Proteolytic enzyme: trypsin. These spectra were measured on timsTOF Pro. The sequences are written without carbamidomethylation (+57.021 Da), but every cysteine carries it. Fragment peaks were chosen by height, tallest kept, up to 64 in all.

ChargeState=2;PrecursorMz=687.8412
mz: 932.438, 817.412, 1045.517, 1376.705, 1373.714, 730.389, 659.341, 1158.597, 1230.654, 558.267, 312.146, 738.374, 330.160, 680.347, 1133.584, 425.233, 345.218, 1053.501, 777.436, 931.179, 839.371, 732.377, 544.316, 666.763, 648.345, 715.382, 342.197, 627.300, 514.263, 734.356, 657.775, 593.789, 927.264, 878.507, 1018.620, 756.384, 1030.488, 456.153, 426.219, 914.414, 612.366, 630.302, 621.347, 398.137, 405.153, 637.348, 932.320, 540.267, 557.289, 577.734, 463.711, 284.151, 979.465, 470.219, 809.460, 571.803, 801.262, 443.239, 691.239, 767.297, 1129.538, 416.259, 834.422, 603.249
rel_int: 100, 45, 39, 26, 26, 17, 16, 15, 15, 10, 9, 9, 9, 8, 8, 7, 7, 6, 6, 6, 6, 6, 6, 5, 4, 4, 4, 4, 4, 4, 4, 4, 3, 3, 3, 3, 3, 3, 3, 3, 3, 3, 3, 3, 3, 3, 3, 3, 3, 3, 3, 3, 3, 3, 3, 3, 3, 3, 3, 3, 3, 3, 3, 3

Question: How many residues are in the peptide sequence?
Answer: It has 13 residues.

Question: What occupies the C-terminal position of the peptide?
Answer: Arginine, i.e. R.

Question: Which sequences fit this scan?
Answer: {"ESIIDSADQALGR": "99%"}

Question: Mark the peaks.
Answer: 345.22 (y(3)), 416.26 (y(4)), 544.32 (y(5)), 659.34 (y(6)), 730.39 (y(7)), 817.41 (y(8)), 932.44 (y(9)), 1045.52 (y(10)), 1158.60 (y(11)), 330.16 (b(3)), 443.24 (b(4)), 558.27 (b(5)), 914.41 (y(9)-H2O), 514.26 (y(10)-H2O++), 425.23 (b(4)-H2O), 540.27 (b(5)-H2O), 627.30 (b(6)-H2O), 342.20 (IID internal)

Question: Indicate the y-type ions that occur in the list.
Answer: y3, y4, y5, y6, y7, y8, y9, y10 and y11.